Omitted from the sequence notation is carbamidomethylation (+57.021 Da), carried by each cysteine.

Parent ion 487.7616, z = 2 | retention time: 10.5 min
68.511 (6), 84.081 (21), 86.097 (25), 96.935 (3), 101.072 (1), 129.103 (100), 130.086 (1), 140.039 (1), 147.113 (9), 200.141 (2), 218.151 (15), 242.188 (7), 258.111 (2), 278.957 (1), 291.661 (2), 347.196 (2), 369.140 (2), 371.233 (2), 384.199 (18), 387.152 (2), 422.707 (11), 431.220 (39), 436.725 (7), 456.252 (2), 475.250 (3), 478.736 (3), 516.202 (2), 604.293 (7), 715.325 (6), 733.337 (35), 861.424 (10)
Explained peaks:
84.081: immonium K-NH3
86.097: immonium L/I
101.072: immonium Q
129.103: y1-H2O
130.086: y1-NH3
147.113: y1
200.141: y2-H2O
218.151: y2
242.188: b2
258.111: internal EQ
347.196: y3
369.140: internal EEQ-H2O
371.233: b3
387.152: internal EEQ
422.707: y7-NH3^2
431.220: y7^2
475.250: y4
604.293: y5
715.325: y6-H2O
733.337: y6
861.424: y7
Putative IDs:
1. IKEEQEAK - 99%
Calculated monoisotopic mass: 973.5080 Da | Error: +0.6 ppm | Backbone bonds with an ion: 7 of 7 | Observed mass: 973.509 Da

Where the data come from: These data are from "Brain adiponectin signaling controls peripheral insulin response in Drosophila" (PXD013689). Organism of origin: Drosophila melanogaster. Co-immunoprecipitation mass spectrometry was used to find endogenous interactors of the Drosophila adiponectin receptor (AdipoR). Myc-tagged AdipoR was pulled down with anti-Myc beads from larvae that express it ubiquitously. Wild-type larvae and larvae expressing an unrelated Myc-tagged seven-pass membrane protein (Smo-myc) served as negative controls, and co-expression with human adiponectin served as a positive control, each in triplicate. Experimental condition: material: whole larvae lysate; extract: anti-Myc immunoprecipitation. Proteins were cut into peptides with trypsin. Source instrument: Q Exactive.